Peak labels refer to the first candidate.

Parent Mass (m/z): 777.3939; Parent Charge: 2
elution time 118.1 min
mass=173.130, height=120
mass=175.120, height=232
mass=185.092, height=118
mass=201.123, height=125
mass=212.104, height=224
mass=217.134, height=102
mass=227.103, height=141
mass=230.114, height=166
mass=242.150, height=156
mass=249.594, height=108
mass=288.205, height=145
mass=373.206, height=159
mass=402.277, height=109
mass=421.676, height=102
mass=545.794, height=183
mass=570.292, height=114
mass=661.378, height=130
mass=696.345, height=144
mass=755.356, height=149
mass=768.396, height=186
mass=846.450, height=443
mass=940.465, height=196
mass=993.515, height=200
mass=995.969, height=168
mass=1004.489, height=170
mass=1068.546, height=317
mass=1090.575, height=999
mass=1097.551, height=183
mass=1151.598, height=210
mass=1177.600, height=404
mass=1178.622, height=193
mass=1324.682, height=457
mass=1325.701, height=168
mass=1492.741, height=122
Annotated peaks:
* 175.120 = y1
* 288.205 = y2
* 661.378 = y5
* 846.450 = y7
* 993.515 = y8
* 1090.575 = y9
* 545.794 = y9 2+
* 1177.600 = y10
* 1324.682 = y11
* 230.114 = b2
* 212.104 = b2-H2O
* 768.396 = prec-H2O 2+
* 185.092 = SP internal
* 242.150 = QI internal
Suggested sequence: QTFSPFGQIMEIR, probability 99%
Modifications: none; Chemical formula: C70H108N18O20S; Calculated mass: 1552.7708 Da; Precursor error: +1.6 ppm; Matched intensity: 57%; Precursor neutral mass: 1552.773 Da; Residues the ladder does not order: Q1-T2, G7-Q8, I9-E11

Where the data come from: The biological material was derived from Mus musculus. Protease: trypsin. Tandem mass spectra were obtained on Orbitrap Exploris 480 by means of HCD fragmentation.